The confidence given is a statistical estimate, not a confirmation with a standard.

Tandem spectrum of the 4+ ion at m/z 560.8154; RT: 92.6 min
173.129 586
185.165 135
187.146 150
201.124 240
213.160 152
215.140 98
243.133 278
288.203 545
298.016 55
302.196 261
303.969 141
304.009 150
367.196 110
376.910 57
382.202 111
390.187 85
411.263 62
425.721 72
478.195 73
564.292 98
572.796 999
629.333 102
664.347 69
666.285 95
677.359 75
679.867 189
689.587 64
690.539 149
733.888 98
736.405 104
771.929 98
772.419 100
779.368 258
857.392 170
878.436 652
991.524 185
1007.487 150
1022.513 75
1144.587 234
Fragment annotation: 288.203 [y2], 1144.587 [y10], 572.796 [y10++], 382.202 [y10+++], 629.333 [y11++], 679.867 [y12++], 736.405 [y13++], 771.929 [y14++], 201.124 [b2], 772.419 [y6-H2O], 564.292 [y10-NH3++], 367.196 [b4-H2O], 173.129 [a2], 187.146 [int IT-CO], 215.140 [int IT], 411.263 [int PSLI]
Peptide call: SLSPSLIAITIPEGAHHLDLR
Certainty: 90%
Runners-up: none
Matched intensity: 52%
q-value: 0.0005
From protein: Dipeptidyl peptidase 2 isoform X1 (dpp7, A0AC58JIV0)
Position in protein: 477-497
Organism: Danio rerio

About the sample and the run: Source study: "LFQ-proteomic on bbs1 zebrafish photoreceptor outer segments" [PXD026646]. The specimen is from Danio rerio. Enzymatic digestion was performed using trypsin. Fragmentation was carried out by HCD, with Q Exactive HF as the instrument.